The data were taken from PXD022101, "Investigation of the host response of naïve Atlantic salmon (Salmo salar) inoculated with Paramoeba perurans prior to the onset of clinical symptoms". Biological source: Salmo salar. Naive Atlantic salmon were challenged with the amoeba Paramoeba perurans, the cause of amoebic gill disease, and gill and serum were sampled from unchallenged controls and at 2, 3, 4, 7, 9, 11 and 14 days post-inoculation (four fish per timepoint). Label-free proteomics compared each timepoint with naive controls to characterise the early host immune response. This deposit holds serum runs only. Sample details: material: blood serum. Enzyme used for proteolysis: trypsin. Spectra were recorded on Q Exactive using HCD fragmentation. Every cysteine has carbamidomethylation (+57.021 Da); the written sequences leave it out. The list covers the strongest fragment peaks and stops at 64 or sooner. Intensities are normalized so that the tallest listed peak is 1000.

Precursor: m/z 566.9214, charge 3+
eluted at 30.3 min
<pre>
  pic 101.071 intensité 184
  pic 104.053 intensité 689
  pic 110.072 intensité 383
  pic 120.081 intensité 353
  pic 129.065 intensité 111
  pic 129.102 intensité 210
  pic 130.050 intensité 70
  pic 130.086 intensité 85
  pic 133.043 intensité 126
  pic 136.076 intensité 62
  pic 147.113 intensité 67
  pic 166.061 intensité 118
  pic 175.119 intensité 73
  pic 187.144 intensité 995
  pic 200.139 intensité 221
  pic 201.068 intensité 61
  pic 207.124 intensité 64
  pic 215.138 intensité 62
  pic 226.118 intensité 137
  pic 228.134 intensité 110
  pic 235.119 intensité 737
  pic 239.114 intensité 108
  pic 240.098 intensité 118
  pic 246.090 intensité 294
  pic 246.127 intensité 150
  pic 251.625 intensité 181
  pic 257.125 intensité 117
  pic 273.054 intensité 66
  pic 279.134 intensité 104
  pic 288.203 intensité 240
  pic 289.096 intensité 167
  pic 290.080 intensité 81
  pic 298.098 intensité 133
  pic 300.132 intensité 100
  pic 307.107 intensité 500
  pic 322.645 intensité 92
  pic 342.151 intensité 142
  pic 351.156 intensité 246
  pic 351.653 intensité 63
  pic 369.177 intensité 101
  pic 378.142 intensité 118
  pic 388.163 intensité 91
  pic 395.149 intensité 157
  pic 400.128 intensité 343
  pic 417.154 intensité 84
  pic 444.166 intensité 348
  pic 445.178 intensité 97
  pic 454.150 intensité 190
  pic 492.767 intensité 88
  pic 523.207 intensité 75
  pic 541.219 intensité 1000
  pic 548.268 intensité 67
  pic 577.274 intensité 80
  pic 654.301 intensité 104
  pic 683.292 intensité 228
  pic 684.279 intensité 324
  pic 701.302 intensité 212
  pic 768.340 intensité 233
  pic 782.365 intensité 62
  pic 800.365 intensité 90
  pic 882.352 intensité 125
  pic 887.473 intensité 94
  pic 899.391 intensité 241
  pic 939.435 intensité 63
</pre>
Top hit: QQCINGVMNLPHCQ (prob. 0.99)
PTMs: only the fixed ones; Elemental formula: C68H111N23O22S3; Theoretical neutral mass: 1697.7436 Da; Precursor mass error: -0.7 ppm; Matched intensity: 64%; Backbone bonds with an ion: 9 of 13; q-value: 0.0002; Order not shown by the fragments: I4-G6, C13-Q14
Ion assignments: 307.107 -> y2, 444.166 -> y3, 541.219 -> y4, 654.301 -> y5, 768.340 -> y6, 899.391 -> y7, 257.125 -> b2, 417.154 -> b3, 701.302 -> b6, 800.365 -> b7, 129.065 -> y1-H2O, 130.050 -> y1-NH3, 289.096 -> y2-H2O, 290.080 -> y2-NH3, 523.207 -> y4-H2O, 882.352 -> y7-NH3, 239.114 -> b2-H2O, 240.098 -> b2-NH3, 400.128 -> b3-NH3, 683.292 -> b6-H2O, 684.279 -> b6-NH3, 782.365 -> b7-H2O, 101.071 -> a1, 200.139 -> internal-IN-CO, 207.124 -> internal-PH-CO, 228.134 -> internal-IN, 235.119 -> internal-PH, 246.090 -> internal-MN, 298.098 -> internal-HC, 388.163 -> internal-CIN, 395.149 -> internal-PHC, 104.053 -> imm. M, 110.072 -> imm. H, 133.043 -> imm. C(cam)